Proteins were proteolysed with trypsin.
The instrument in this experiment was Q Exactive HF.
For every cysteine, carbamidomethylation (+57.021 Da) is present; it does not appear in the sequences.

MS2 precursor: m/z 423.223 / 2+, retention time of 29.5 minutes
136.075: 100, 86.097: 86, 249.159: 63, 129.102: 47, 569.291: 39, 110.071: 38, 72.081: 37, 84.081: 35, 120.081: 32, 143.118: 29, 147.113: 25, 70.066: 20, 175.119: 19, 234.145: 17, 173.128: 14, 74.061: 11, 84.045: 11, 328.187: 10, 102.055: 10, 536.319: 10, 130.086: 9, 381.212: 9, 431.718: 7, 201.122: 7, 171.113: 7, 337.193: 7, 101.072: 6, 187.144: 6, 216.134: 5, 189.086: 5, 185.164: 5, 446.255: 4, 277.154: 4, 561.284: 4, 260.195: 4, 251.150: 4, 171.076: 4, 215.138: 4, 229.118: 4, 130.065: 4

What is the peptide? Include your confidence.
YISTFSK 99%

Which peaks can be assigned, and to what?
136.075 -> immonium Y, 86.097 -> immonium L/I, 249.159 -> a2, 129.102 -> y1-H2O, 569.291 -> y5, 84.081 -> immonium K-NH3, 120.081 -> immonium F, 147.113 -> y1, 234.145 -> y2, 173.128 -> IS-CO internal, 74.061 -> immonium T, 130.086 -> y1-NH3, 381.212 -> y3, 201.122 -> IS internal, 216.134 -> y2-H2O, 189.086 -> ST internal, 277.154 -> b2, 171.076 -> ST-H2O internal